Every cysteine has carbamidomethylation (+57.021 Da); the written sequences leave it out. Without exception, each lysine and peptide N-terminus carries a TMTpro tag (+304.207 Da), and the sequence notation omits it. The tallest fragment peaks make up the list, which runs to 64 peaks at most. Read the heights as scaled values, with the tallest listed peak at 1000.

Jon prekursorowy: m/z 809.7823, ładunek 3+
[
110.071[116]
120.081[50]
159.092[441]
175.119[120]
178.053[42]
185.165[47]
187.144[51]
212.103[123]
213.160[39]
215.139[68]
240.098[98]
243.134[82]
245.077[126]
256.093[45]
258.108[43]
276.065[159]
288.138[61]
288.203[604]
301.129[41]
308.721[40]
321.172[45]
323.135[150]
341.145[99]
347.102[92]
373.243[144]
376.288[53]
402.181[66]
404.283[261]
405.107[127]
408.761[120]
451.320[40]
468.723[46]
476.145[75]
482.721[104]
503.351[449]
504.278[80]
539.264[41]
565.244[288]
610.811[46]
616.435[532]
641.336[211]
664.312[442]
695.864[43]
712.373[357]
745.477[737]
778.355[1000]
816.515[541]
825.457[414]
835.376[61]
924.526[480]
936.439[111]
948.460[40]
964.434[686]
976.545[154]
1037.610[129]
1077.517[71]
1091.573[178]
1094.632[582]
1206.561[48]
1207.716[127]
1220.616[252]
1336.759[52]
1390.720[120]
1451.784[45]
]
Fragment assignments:
b(4)	745.477
y(2)	288.203
y(10)	1094.632
b(5)	816.515
b(3)	616.435
y(8)	924.526
b(2)	503.351
y(7)	825.457
y(6)	712.373
b(1)	404.283
b(8)	1220.616
y(5)	641.336
b(7)	1091.573
internal CD	276.065
b(6)	976.545
y(9)	1037.610
y(11)	1207.716
internal CDE	405.107
internal DE	245.077
b(10)	1390.720
y(1)	175.119
immonium H	110.071
internal ACD	347.102
internal IE	243.134
y(4)	504.278
internal EACD	476.145
internal IE-CO	215.139
a(1)	376.288
y(12)	1336.759
internal VI-CO	185.165
y(5)²⁺	321.172
y(13)	1451.784
internal VI	213.160
Proposed sequence: VVIEACDELGIVLAHTDLR, 99%
Modifications: only the fixed ones | Formula: C100[13C]7H180N26[15N]2O33S | Matched intensity: 61% | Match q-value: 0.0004 | Source protein: Bifunctional purine biosynthesis protein ATIC (Atic, Q9CWJ9) | Residues: 570-588 | Taxon: Mus musculus | Residues whose order the peaks leave open: T16-D17

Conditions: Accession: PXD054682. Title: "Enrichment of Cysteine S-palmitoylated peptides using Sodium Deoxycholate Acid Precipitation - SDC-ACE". Organisms in this study: Acyrthosiphon pisum and Mus musculus. The study introduces SDC-ACE, an enrichment method for S-palmitoylated peptides based on their co-precipitation with sodium deoxycholate under acidic conditions. It is applied to mouse brain, to six mouse tissues compared by TMTpro labelling, and to brains of diabetic db/db mice versus wild type. Sample conditions: material: tissue membrane protein fraction (pooled TMT mix of six tissues); tmt channels: kidney, heart, brain, liver, brown adipose tissue, white adipose tissue (2 replicates each), tissue mixture; extract: SDC-ACE enriched de-palmitoylated peptides; method: TMTpro labelling, high pH RP fractionation, Orbitrap Exploris 480, HCD; fraction: high pH fraction 04. Cleavage enzyme: trypsin. Note that fragmentation was by HCD.